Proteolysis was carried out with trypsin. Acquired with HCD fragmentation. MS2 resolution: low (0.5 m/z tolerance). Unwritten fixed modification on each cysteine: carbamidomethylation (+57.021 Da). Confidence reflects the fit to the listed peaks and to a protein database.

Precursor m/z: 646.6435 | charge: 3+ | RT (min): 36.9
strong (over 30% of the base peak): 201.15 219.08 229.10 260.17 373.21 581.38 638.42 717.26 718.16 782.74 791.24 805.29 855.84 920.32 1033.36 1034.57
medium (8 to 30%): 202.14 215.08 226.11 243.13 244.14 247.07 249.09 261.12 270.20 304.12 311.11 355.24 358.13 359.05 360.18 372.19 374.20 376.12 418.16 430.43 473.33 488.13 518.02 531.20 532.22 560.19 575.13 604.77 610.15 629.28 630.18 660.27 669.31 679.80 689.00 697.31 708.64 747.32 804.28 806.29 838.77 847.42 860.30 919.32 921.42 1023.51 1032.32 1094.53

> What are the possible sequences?
DLEFGTGGMRGEIGAGTNR
Confidence: 0.99
Other contenders: none found

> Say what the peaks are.
201.15: a_2 | 229.10: b_2 | 358.13: b_3 | 372.19: y_3-H2O | 575.13: y_6 | 581.38: y_11++ | 610.15: y_12++ | 638.42: y_13++ | 689.00: y_14++ | 717.26: y_15++ | 791.24: y_16++ | 855.84: y_17++

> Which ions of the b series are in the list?
b2 and b3.